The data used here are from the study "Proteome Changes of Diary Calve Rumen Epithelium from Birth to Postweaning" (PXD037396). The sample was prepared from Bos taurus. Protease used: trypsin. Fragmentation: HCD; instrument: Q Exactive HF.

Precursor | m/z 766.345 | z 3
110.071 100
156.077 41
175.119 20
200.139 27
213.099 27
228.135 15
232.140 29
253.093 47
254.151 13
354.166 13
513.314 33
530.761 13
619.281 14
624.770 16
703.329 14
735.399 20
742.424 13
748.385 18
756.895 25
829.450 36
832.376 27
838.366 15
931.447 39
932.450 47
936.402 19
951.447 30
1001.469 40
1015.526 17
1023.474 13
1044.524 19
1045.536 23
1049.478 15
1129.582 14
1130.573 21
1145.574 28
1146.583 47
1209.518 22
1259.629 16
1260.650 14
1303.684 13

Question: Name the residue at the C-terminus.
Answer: Histidine, i.e. H.

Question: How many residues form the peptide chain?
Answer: It has 19 residues.

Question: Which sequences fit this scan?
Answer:
- HDLGHFMLHC(+57.02)LTTDKYDGH - 99%

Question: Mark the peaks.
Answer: 110.071 imm H, 156.077 y1, 213.099 y2, 253.093 b2, 354.166 b6^2, 619.281 y5, 624.770 b10^2, 838.366 b7, 936.402 y8, 951.447 b8, 1049.478 y9, 1209.518 y10

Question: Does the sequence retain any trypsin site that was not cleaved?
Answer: The sequence shows 1: after K15.